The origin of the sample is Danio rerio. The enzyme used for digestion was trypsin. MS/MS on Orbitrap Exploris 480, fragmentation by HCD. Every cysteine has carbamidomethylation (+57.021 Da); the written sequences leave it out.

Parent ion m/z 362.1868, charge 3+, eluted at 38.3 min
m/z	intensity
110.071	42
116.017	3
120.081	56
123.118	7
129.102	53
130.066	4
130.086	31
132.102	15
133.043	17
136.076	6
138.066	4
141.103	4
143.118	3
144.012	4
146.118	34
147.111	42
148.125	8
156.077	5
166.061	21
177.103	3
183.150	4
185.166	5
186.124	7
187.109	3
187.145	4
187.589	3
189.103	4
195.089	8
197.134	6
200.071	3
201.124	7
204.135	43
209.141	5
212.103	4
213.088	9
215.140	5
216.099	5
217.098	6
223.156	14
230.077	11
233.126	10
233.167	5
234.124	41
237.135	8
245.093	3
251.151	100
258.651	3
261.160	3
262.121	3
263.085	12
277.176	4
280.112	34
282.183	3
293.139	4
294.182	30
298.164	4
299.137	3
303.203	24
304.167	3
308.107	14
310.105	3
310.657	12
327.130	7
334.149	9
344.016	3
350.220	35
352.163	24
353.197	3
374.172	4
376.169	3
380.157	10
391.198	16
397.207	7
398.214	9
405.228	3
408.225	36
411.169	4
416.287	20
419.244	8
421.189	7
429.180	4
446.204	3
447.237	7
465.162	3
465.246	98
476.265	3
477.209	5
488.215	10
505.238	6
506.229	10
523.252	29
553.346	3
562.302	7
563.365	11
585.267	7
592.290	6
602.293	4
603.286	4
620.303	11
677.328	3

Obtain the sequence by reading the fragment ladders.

The neutral mass is 1083.539 Da for the 3+ precursor at m/z 362.1868.

y-ion series, C-terminus onward, starting at 19.018 (water plus a proton):
y1 147.111: +128.093 = K
y2 294.182: +147.071 = F
y3 408.225: +114.043 = N
y4 523.252: +115.027 = D
y5 620.303: +97.051 = P
Last y -> MH+ (whole peptide): 464.24 = an unassigned stretch

b series | from N-terminus | start H+ (1.007):
b2 251.151: +250.144 = tentatively H + L/I, order unknown
b3 350.220: +99.069 = V
b4 465.246: +115.026 = D
b5 562.302: +97.056 = P
b6 677.328: +115.026 = D
What remains between the final b ion and the whole peptide (MH+, less water)? 389.21 = an unassigned stretch

Putting the steps together: [gap 250.144]VDPDNFK. This is not a full sequence.

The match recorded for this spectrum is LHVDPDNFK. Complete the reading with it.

Gap 250.144 -> LH (250.143)
Total: 1083.535 Da calculated, 1083.539 Da from the precursor.

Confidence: almost certain, 99%
Assignments: 110.071: imm H; 120.081: imm F; 129.102: y1-H2O+; 130.086: y1-NH3+; 147.111: y1+; 209.141: int. HV-CO; 213.088: int. DP; 223.156: a2+; 230.077: int. DN; 233.126: b4++; 234.124: int. NF-CO; 237.135: int. HV; 251.151: b2+; 262.121: int. NF; 294.182: y2+; 310.657: y5++; 327.130: int. PDN; 350.220: b3+; 352.163: int. HVD; 391.198: y3-NH3+; 408.225: y3+; 447.237: b4-H2O+; 465.246: b4+; 505.238: y4-H2O+; 506.229: y4-NH3+; 523.252: y4+; 562.302: b5+; 602.293: y5-H2O+; 620.303: y5+; 677.328: b6+